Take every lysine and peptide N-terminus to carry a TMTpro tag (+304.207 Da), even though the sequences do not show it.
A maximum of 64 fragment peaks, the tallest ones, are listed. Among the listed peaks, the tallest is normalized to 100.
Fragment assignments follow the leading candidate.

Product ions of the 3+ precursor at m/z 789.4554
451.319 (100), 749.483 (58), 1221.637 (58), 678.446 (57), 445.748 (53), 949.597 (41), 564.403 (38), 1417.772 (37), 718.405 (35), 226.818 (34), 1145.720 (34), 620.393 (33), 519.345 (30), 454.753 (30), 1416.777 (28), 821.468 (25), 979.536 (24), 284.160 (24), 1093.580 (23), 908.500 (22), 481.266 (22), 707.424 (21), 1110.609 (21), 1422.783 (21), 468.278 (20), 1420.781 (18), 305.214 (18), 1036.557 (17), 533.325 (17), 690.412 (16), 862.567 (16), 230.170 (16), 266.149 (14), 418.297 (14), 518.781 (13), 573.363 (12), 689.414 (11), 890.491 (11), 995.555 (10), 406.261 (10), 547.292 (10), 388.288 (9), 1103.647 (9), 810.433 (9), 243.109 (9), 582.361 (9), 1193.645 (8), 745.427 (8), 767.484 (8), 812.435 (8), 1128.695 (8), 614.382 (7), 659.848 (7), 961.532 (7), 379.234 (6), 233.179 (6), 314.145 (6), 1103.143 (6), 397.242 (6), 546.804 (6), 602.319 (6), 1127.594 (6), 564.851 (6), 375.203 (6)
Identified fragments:
- int. GGQ, 243.109
- int. PVS-H2O, 266.149
- int. PVS, 284.160
- intact tag, 305.214
- int. AGGQ, 314.145
- int. PVSL, 397.242
- b1, 406.261
- y1, 451.319
- int. PVSLA, 468.278
- b2, 519.345
- y2, 564.403
- y8-NH3^2+, 564.851
- y8^2+, 573.363
- b3, 620.393
- y3, 678.446
- b4-H2O, 689.414
- b4, 707.424
- y4, 749.483
- b5, 821.468
- y5, 862.567
- b6-H2O, 890.491
- b6, 908.500
- y6, 949.597
- b7-H2O, 961.532
- b7, 979.536
- b8, 1036.557
- b9, 1093.580
- y8-NH3, 1128.695
- y8, 1145.720
- a10, 1193.645
- b10, 1221.637
Call: TITSNSAGGQPVSLANLK (99%)
Theoretical neutral mass: 2365.3462 Da | Matched intensity: 60% | Backbone bonds with an ion: 16 of 17 | Specificity: one end was not made by the enzyme | Order not fixed by the main ion series: P11-V12

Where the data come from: The peptides result from digestion with trypsin. Data were collected on Orbitrap Fusion Lumos.